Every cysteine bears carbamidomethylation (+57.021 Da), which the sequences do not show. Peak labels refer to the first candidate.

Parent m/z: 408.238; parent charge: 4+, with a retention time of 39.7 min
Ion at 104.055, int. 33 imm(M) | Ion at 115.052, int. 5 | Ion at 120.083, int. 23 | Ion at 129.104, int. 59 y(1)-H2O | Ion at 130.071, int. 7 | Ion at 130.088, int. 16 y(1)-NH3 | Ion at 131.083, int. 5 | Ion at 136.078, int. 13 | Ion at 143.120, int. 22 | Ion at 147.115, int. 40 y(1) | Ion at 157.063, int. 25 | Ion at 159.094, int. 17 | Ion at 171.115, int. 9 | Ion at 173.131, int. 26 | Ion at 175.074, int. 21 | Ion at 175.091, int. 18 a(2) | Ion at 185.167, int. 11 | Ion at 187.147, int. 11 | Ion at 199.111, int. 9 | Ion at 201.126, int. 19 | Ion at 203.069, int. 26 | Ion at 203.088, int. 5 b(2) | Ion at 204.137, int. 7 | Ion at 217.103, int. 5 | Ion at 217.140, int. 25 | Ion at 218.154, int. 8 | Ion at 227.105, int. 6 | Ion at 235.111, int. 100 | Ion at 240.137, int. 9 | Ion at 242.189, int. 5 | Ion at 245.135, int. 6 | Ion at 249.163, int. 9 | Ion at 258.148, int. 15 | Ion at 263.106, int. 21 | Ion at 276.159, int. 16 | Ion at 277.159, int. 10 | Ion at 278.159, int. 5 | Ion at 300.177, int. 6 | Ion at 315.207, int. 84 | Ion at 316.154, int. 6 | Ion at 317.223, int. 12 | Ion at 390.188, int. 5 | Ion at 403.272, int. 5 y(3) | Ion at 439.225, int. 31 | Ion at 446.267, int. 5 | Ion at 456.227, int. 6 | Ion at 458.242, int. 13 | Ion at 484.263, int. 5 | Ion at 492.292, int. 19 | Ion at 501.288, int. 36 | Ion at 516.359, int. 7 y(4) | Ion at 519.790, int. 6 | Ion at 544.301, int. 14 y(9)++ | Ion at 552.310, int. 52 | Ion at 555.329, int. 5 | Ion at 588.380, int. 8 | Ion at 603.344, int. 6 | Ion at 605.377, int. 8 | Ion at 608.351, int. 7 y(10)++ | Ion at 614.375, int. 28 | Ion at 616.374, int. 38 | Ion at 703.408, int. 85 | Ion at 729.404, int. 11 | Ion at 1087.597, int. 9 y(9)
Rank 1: MAVIKPEMDVIQKK
ID confidence: strong
Modifications: none; Elemental formula: C72H128N18O20S2; Theoretical neutral mass: 1628.8994 Da; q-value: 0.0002; From protein: Membrane protein insertase YidC (yidC, A0AAW8R8J6); Neutral mass: 1628.923 Da; Order not fixed by the main ion series: M1-A2, V3-I4, P6-V10, Q12-K13
Looks chimeric with: SDLWPAK, charge 2, m/z 408.72; its peaks: b(2) 203.069, y(2) 218.154, y(3) 315.207, b(3) 316.154, y(4) 501.288, y(5) 614.375, y(6) 729.404

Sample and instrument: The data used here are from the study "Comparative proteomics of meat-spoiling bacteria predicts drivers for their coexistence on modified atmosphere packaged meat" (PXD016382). The sample: material: bacterial cells; medium: meat simulation medium; time: exponential growth phase. Proteolysis was carried out with trypsin. The measurements used Q Exactive HF-X as the mass spectrometer and HCD for fragmentation.